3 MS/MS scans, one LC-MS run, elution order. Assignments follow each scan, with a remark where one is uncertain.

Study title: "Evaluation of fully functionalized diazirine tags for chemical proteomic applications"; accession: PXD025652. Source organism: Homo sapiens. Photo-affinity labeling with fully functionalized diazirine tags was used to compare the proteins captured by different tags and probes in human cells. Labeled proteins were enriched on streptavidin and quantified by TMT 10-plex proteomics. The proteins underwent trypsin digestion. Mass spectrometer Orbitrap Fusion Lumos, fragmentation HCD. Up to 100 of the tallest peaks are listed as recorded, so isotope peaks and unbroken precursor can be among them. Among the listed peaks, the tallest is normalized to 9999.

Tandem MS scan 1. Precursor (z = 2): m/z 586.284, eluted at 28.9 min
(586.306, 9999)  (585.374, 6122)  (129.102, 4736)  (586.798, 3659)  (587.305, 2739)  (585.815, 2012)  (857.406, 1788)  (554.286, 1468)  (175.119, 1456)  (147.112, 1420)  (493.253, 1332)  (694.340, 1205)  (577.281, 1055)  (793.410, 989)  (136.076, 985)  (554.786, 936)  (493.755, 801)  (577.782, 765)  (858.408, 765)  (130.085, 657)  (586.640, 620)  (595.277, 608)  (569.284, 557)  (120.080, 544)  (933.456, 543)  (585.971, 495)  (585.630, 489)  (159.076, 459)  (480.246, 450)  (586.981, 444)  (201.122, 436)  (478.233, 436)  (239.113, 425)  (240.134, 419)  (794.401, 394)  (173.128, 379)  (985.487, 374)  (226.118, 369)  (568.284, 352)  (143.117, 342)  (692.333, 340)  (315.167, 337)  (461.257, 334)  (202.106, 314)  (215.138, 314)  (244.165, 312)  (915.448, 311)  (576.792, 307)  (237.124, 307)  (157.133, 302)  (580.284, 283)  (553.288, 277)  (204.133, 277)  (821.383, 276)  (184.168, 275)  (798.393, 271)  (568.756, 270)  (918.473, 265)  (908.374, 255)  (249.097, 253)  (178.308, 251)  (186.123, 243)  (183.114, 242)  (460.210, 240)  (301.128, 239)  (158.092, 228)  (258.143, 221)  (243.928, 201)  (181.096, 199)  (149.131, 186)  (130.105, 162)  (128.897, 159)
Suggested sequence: KGEFETGFEK
Estimated probability: 50%
Fragment annotation: 147.112 (y1); 480.246 (y4); 857.406 (y7); 186.123 (b2); 315.167 (b3); 692.333 (b6); 129.102 (y1-H2O); 130.085 (y1-NH3); 258.143 (y2-H2O); 577.281 (precursor-H2O(2+)); 120.080 (imm. F); 130.105 (y1-H2O 13C); 577.782 (precursor-H2O(2+) 13C); 858.408 (y7 13C)

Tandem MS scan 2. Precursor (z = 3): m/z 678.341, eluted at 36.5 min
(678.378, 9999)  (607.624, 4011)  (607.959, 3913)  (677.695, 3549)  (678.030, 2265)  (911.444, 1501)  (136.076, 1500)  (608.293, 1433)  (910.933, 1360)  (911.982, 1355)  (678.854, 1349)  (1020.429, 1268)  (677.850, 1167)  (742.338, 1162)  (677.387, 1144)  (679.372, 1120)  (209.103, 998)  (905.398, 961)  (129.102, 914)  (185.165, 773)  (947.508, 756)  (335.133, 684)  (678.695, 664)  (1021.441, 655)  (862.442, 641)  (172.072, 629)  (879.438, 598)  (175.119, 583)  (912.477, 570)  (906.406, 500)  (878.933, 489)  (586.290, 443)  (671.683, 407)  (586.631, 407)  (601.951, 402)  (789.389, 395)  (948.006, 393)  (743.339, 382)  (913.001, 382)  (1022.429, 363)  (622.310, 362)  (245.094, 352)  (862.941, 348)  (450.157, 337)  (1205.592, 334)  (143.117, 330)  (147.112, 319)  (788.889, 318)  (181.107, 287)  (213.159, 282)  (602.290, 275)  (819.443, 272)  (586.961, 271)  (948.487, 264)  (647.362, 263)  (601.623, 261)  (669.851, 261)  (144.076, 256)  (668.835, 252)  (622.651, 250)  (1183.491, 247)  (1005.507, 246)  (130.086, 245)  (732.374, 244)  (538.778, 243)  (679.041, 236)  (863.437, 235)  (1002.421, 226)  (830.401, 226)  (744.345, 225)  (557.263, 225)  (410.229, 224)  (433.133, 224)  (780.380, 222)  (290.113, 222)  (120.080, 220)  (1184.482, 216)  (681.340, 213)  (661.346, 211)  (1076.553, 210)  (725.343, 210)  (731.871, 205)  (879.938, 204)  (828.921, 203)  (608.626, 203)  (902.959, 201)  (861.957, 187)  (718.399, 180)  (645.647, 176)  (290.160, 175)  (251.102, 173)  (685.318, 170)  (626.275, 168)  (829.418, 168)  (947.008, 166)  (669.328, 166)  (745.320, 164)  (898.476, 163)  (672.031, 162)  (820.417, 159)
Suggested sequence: VLPM[+15.9949]NTGVEAGETAC[+57.0215]KLAR
Estimated probability: 99%
Monoisotopic mass: 2032.0081 Da; Intensity explained: 27%
Fragment annotation: 175.119 (y1); 647.362 (y5); 718.399 (y6); 819.443 (y7); 410.229 (y7(2+)); 948.487 (y8); 1005.507 (y9); 1076.553 (y10); 538.778 (y10(2+)); 1205.592 (y11); 681.340 (y13(2+)); 731.871 (y14(2+)); 788.889 (y15(2+)); 910.933 (y17(2+)); 607.624 (y17(3+)); 213.159 (b2); 780.380 (y15-NH3(2+)); 878.933 (y17-CH4SO(2+)); 185.165 (a2); 607.959 (y17(3+) 13C); 608.293 (y17(3+) 13C2); 608.626 (y17(3+) 13C3); 732.374 (y14(2+) 13C); 789.389 (y15(2+) 13C); 879.438 (y17-CH4SO(2+) 13C); 879.938 (y17-CH4SO(2+) 13C2)

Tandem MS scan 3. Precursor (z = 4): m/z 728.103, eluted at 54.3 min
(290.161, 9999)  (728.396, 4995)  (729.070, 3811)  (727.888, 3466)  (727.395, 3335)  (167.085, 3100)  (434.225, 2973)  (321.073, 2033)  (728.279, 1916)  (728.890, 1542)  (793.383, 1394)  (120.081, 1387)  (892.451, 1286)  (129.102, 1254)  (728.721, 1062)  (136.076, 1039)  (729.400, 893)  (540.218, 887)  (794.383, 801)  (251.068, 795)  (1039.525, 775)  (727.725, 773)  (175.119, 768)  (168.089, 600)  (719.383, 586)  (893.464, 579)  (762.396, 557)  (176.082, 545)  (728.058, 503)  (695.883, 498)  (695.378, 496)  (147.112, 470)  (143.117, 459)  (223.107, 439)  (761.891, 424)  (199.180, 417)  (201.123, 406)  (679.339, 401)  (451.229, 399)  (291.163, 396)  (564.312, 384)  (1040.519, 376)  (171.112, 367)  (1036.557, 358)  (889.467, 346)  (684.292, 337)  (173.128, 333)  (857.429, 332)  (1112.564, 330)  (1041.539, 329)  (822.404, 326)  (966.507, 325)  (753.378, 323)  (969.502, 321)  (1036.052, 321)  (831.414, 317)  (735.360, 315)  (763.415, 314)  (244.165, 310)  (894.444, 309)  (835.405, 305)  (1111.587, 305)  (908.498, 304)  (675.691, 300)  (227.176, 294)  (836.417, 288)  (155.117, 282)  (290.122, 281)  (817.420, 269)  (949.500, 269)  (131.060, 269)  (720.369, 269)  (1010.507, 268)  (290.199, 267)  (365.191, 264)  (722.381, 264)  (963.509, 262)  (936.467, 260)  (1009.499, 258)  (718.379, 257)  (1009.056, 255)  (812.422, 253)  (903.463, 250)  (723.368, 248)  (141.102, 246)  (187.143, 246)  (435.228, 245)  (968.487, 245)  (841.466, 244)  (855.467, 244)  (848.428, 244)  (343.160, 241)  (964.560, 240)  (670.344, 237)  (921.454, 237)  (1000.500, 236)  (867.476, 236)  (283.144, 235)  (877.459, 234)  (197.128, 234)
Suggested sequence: QVHPDTGISSKAMGIM[+15.9949]NSFVNDIFER
Estimated probability: 85%
Monoisotopic mass: 2908.3848 Da; Intensity explained: 13%
Fragment annotation: 175.119 (y1); 451.229 (y3); 564.312 (y4); 679.339 (y5); 793.383 (y6); 892.451 (y7); 1039.525 (y8); 365.191 (b3); 848.428 (b8); 761.891 (b15(2+)); 835.405 (b16(2+)); 753.378 (b15-NH3(2+)); 120.081 (imm. F); 762.396 (b15(2+) 13C); 794.383 (y6 13C); 1040.519 (y8 13C)